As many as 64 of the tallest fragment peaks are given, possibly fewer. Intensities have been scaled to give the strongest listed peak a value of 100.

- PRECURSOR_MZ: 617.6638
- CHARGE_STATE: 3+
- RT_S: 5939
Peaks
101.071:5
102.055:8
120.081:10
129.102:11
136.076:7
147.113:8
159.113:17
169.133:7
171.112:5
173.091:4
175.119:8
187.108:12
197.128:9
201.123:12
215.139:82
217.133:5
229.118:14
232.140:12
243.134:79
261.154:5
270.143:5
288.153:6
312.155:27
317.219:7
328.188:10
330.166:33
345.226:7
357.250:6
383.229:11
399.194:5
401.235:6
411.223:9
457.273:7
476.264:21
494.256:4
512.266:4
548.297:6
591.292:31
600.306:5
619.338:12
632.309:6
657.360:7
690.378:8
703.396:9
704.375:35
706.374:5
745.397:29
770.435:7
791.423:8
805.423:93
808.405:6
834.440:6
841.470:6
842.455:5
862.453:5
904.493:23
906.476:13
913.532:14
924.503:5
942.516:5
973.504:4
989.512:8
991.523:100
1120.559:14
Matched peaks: 147.113 [y1 +K] | 261.154 [y2 +N] | 548.297 [y5 +STV] | 619.338 [y6 +A] | 690.378 [y7 +A] | 791.423 [y8 +T] | 862.453 [y9 +A] | 288.153 [b6++] | 632.309 [b7 +G] | 745.397 [b8 +L] | 842.455 [b9 +P] | 989.512 [b10 +F] | 129.102 [y1-H2O] | 991.523 [y10-H2O] | 101.071 [imm. Q] | 120.081 [imm. F]
Possible peptides:
- (pyro)-QAAIHAGLPFATAASTVNK - 99%
PTMs: cyclisation to pyroglutamate on the N-terminus; Elemental formula: C83H131N23O25; Mass error: +0.5 ppm; Observed mass: 1849.970 Da; Residues the ladder does not order: Q1-A6, S15-V17
Apparently also in the isolation window: LESVTLDMLGR [z=2] - 175.119 [y1] | 232.140 [y2] | 243.134 [b2] | 330.166 [b3] | 476.264 [y4] | 591.292 [y5] | 704.375 [y6] | 805.423 [y7] | 904.493 [y8] | 1120.559 [y10]

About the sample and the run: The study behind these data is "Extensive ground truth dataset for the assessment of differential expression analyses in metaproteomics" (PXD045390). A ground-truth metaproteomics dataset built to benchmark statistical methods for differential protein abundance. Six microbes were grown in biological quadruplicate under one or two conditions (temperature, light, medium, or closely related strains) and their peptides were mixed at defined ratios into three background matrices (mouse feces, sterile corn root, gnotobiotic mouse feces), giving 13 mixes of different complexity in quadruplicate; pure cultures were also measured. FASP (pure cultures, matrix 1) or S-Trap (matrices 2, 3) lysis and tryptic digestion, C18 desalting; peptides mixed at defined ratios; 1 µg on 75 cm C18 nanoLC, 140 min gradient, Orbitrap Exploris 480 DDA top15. Proteolysis was carried out with trypsin. Acquired on Orbitrap Exploris 480 with HCD.